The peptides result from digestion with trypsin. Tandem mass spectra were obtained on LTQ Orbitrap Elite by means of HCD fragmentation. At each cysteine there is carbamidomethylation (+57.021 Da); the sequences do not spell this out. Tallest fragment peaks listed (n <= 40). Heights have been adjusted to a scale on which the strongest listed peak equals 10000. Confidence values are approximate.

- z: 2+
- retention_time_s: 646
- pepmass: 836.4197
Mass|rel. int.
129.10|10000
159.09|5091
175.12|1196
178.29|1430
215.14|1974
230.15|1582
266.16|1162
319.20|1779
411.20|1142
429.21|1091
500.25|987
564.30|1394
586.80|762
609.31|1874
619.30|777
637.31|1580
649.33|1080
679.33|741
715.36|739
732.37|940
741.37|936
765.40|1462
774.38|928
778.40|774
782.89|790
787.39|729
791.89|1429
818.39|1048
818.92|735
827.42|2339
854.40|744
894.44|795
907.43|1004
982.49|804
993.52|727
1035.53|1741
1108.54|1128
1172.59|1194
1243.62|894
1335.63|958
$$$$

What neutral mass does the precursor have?
With 1.00728 as the proton mass, (m/z − 1.00728) × 2 = 1670.825 Da.

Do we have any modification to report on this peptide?
No modifications to list.

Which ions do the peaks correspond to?
mz,ion
319.20,y3 +KTA
564.30,y6 +SGT
679.33,y7 +D
778.40,y8 +V
907.43,y9 +E
1035.53,y10 +K
1172.59,y11 +H
586.80,y11^2
1243.62,y12 +A
715.36,y13^2 +W
429.21,b3 +ELW
500.25,b4 +A
637.31,b5 +H
765.40,b6 +K
894.44,b7 +E
993.52,b8 +V
1108.54,b9 +D
741.37,b13^2
791.89,b14^2 +T
411.20,b3-18
619.30,b5-18
1335.63,b12-18
732.37,b13-18^2
782.89,b14-18^2
215.14,a2
609.31,a5
827.42,prec-18^2
230.15,int. TK
266.16,int. HK
159.09,W immonium

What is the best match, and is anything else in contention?
ELWAHKEVDSGTKTA (confidence 0.99)

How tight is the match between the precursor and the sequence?
Since the calculated m/z is 836.4205, the error works out to -0.9 ppm.

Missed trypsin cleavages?
Yes: after K6 and K13 (2 in all).